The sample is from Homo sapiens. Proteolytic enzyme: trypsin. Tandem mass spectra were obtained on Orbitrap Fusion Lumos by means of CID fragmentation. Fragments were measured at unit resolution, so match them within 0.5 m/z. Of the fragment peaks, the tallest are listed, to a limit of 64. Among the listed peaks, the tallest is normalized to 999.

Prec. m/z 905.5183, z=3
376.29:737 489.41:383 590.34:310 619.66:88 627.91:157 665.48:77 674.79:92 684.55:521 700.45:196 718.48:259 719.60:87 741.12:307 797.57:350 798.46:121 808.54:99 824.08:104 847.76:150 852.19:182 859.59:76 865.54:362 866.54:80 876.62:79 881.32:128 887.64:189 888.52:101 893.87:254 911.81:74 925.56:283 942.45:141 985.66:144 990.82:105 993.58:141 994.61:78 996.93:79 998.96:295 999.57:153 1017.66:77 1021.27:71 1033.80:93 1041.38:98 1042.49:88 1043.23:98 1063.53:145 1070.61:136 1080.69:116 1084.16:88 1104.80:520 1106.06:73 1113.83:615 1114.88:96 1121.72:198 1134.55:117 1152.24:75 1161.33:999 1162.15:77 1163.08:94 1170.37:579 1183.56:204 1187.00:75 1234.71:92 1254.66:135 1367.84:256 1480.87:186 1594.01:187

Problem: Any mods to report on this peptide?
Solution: Yes, the following: a TMT 6/10/11-plex tag on K22.

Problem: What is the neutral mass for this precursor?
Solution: 2713.533 Da [(m/z − 1.00728) × 3].

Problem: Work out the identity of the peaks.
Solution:
m/z 376.29: y1
m/z 489.41: y2
m/z 590.34: y3
m/z 718.48: y4
m/z 865.54: y5
m/z 993.58: y6
m/z 1121.72: y7
m/z 1234.71: y8
m/z 1187.00: y18^2+
m/z 942.45: b9
m/z 1183.56: b11
m/z 1254.66: b12
m/z 627.91: b12^2+
m/z 1367.84: b13
m/z 684.55: b13^2+
m/z 1480.87: b14
m/z 741.12: b14^2+
m/z 1594.01: b15
m/z 797.57: b15^2+
m/z 998.96: b18^2+
m/z 1063.53: b19^2+
m/z 1113.83: b20^2+
m/z 1170.37: b21^2+
m/z 700.45: y4-H2O
m/z 665.48: y9-H2O^2+
m/z 1104.80: b20-H2O^2+
m/z 1161.33: b21-H2O^2+
m/z 925.56: b17^2+ or b9-NH3
m/z 719.60: y4 isotope
m/z 866.54: y5 isotope
m/z 994.61: y6 isotope

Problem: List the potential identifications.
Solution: AALSSQQQQQLALLLQQFQTLK(tmt) (prob. 0.99)

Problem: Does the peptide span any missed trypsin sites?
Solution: Zero missed sites.

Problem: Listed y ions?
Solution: y1, y2, y3, y4, y5, y6, y7, y8 and y18.

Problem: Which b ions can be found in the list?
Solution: b9, b11, b12, b13, b14, b15, b18, b19, b20 and b21.

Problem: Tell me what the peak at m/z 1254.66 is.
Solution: m/z 1254.66 is labelled b12, which refers to the first 12 residues (AALSSQQQQQLA), charge 1+.